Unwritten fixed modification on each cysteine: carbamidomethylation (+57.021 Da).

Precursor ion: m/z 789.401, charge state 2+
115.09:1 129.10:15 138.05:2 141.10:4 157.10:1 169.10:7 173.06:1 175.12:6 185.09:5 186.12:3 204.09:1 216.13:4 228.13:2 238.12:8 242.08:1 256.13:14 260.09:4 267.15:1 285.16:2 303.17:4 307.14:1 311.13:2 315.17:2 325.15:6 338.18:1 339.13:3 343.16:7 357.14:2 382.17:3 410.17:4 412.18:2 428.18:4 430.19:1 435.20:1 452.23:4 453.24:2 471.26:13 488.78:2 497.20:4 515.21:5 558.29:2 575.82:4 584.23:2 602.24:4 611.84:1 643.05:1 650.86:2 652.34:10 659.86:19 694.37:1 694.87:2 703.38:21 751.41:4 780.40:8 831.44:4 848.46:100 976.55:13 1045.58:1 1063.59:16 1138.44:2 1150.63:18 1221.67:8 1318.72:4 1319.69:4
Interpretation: DSGGERQVWFLQR
P(correct): 30%
Measured neutral mass: 1576.787 Da
Ion assignments:
115.09 1 none
129.10 15 none
138.05 2 none
141.10 4 none
157.10 1 none
169.10 7 none
173.06 1 none
175.12 6 y_1
185.09 5 none
186.12 3 none
204.09 1 none
216.13 4 none
228.13 2 internal QV
238.12 8 none
242.08 1 b_3-H2O
256.13 14 none
260.09 4 b_3
267.15 1 none
285.16 2 none
303.17 4 none
307.14 1 none
311.13 2 none
315.17 2 none
325.15 6 none
338.18 1 none
339.13 3 none
343.16 7 none
357.14 2 b_7-NH3²⁺
382.17 3 none
410.17 4 none
412.18 2 none
428.18 4 none
430.19 1 none
435.20 1 none
452.23 4 none
453.24 2 none
471.26 13 none
488.78 2 none
497.20 4 none
515.21 5 none
558.29 2 none
575.82 4 none
584.23 2 b_6-H2O
602.24 4 b_6
611.84 1 none
643.05 1 none
650.86 2 y_10-H2O²⁺
652.34 10 none
659.86 19 y_10²⁺
694.37 1 none
694.87 2 none
703.38 21 none
751.41 4 none
780.40 8 parent-H2O²⁺
831.44 4 y_6-NH3
848.46 100 y_6
976.55 13 y_7
1045.58 1 none
1063.59 16 none
1138.44 2 none
1150.63 18 none
1221.67 8 none
1318.72 4 y_10
1319.69 4 none

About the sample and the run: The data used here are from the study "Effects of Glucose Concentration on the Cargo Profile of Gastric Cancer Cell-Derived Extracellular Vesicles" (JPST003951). Taxonomy: Mus musculus. Conditions of this sample: strain: GAN-KP gastric cancer cells; material: extracellular vesicles from conditioned medium. The proteins were cleaved with trypsin. Tandem mass spectra were obtained on Q Exactive.